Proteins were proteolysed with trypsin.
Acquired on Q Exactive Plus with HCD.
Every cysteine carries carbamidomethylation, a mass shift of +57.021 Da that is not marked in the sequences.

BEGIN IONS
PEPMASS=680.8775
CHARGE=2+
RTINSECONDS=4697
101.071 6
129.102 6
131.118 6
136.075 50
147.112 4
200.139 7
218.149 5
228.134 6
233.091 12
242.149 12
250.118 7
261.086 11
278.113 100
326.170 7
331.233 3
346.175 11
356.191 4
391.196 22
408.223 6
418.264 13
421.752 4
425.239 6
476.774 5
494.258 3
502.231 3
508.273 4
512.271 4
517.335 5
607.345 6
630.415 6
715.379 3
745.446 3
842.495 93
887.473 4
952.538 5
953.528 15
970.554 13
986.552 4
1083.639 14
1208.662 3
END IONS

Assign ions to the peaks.
101.071 (Imm-Q); 129.102 (y1-H2O); 136.075 (Imm-Y); 147.112 (y1); 200.139 (y2-H2O); 218.149 (y2); 228.134 (internal NI); 242.149 (internal IQ); 250.118 (a2); 261.086 (b2-NH3); 278.113 (b2); 326.170 (internal PDL); 331.233 (y3); 356.191 (internal NIQ); 391.196 (b3); 418.264 (y4); 421.752 (y8++); 425.239 (internal PDLV); 476.774 (y9-H2O++); 502.231 (b4-NH3); 512.271 (internal PDLVS); 517.335 (y5); 630.415 (y6); 745.446 (y7); 842.495 (y8); 952.538 (y9-H2O); 953.528 (y9-NH3); 970.554 (y9); 1083.639 (y10)

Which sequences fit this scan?
YNIQPDLVSIAK (0.99)

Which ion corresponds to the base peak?
m/z 278.113, ion b2, the first 2 residues (YN), charge 1+.

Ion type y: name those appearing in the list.
y1, y2, y3, y4, y5, y6, y7, y8, y9 and y10.

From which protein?
Uncharacterized protein (Mp_3g21250, A0AAF6B364), residues 347 to 358 (other genes whose proteins hold it: 1).